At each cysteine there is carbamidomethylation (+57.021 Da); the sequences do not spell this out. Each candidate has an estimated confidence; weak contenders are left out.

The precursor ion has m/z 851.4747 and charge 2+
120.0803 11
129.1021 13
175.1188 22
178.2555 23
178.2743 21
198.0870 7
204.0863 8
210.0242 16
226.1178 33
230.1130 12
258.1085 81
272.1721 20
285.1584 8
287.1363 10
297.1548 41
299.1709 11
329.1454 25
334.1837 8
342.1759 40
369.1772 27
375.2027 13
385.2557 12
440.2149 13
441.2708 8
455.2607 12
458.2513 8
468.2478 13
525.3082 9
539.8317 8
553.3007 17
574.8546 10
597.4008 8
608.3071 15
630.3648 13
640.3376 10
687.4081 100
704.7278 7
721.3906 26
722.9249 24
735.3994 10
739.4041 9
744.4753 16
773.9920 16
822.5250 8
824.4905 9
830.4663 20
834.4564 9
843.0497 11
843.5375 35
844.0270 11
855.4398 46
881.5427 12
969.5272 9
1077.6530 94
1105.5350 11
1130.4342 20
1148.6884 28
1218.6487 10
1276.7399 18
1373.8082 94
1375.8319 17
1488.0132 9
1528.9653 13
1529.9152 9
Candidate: (+43.01)-DVAPQAPVHFLVIPR
Confidence in the match: moderate
Ions assigned:
120.0803 11 immonium F
129.1021 13 none
175.1188 22 y1
178.2555 23 none
178.2743 21 none
198.0870 7 none
204.0863 8 none
210.0242 16 none
226.1178 33 int PQ
230.1130 12 a2
258.1085 81 b2
272.1721 20 y2
285.1584 8 none
287.1363 10 none
297.1548 41 int APQ
299.1709 11 none
329.1454 25 b3
334.1837 8 none
342.1759 40 none
369.1772 27 none
375.2027 13 none
385.2557 12 y3
440.2149 13 none
441.2708 8 y7++
455.2607 12 none
458.2513 8 none
468.2478 13 none
525.3082 9 none
539.8317 8 none
553.3007 17 none
574.8546 10 y10++
597.4008 8 y5
608.3071 15 none
630.3648 13 y11-NH3++
640.3376 10 none
687.4081 100 y12++
704.7278 7 none
721.3906 26 none
722.9249 24 y13++
735.3994 10 none
739.4041 9 none
744.4753 16 y6
773.9920 16 none
822.5250 8 none
824.4905 9 none
830.4663 20 none
834.4564 9 none
843.0497 11 none
843.5375 35 none
844.0270 11 none
855.4398 46 none
881.5427 12 y7
969.5272 9 none
1077.6530 94 y9
1105.5350 11 b10
1130.4342 20 none
1148.6884 28 y10
1218.6487 10 none
1276.7399 18 y11
1373.8082 94 y12
1375.8319 17 none
1488.0132 9 none
1528.9653 13 none
1529.9152 9 none

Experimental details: Sample organism: Mus musculus. Recorded for this sample: material: kidney; time: adult; extract: 80S ribosome (monosome) proteins. Proteins were digested with trypsin. Tandem mass spectra were obtained on Orbitrap Fusion Lumos by means of HCD fragmentation.